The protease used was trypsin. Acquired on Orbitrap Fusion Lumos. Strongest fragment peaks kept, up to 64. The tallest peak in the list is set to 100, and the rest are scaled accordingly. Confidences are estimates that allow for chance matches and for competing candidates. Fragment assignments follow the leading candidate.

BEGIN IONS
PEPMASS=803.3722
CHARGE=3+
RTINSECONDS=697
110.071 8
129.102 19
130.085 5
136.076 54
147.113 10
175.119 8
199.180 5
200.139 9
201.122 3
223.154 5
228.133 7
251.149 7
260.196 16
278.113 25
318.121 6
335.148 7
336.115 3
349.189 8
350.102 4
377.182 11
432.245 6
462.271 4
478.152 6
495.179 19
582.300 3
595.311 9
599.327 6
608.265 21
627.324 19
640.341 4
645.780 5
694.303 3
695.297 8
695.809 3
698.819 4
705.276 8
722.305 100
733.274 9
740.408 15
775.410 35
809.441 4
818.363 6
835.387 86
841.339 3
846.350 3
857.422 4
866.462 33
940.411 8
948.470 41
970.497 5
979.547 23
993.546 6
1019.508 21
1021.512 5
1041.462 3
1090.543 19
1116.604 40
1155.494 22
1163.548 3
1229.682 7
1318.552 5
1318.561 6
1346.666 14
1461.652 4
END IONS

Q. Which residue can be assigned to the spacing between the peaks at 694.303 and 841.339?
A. gap=147.036; residue=methionine (M) with oxidation; residue mass=147.035

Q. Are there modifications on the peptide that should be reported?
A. Yes: oxidation on M7, carbamidomethylation on C19 and carbamidomethylation on C20.

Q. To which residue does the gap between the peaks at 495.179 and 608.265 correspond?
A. They sit 113.086 apart, and that matches leucine or isoleucine (L/I) (residue mass 113.084).

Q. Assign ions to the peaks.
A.
- y1, 175.119
- y2, 335.148
- y3, 495.179
- y4, 608.265
- y5, 722.305
- y6, 835.387
- y7, 948.470
- y8, 1019.508
- y9, 1090.543
- b2, 200.139
- b6, 694.303
- b7, 841.339
- b8, 940.411
- b9, 1041.462
- b11, 1155.494
- b12, 1318.561
- b13^2+, 695.297
- y2-17, 318.121
- y3-17, 478.152
- y5-17, 705.276
- y6-17, 818.363
- VT internal, 201.122
- IN internal, 228.133
- SDM[Oxidation] internal, 350.102
- Imm-Y, 136.076

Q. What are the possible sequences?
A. AKYESDM[Oxidation]VTGGYAALINLC[Carbamidomethyl]C[Carbamidomethyl]R 0.99
Looks chimeric with: GGYVLHIGTIYGDLK/2 at m/z 803.44, with y1 147.113, y2 260.196, b3 278.113, b4 377.182, y4 432.245, y5 595.311, b6 627.324, b7 740.408, y7 809.441, y8 866.462, y9 979.547, y10 1116.604, y11 1229.682, b13 1346.666